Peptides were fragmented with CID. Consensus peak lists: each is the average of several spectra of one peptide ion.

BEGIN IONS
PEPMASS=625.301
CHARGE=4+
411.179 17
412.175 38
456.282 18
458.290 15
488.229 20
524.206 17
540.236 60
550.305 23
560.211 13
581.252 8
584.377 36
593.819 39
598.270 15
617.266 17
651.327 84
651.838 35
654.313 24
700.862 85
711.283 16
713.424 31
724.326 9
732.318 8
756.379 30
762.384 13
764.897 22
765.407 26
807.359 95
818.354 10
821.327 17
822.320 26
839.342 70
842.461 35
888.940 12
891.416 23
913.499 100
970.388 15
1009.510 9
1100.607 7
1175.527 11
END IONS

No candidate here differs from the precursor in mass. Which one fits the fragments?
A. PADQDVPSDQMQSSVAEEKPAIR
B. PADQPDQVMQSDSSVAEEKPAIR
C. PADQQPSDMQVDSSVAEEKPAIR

PADQQPSDMQVDSSVAEEKPAIR, listed as C. b and y ion matches: 8 for A, 9 for B and 15 for C.

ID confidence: 99%
Peaks accounted for: [(412.175, "b4"), (456.282, "y4"), (540.236, "b5"), (550.305, "y10^2+"), (584.377, "y5"), (593.819, "y11^2+"), (651.327, "y12^2+"), (651.838, "y12^2+ M+1"), (700.862, "y13^2+"), (713.424, "y6"), (724.326, "b7"), (756.379, "y14-17^2+"), (764.897, "y14^2+"), (765.407, "y14^2+ M+1"), (821.327, "b8-18"), (822.320, "b8-17"), (839.342, "b8"), (842.461, "y7"), (913.499, "y8"), (970.388, "b9")]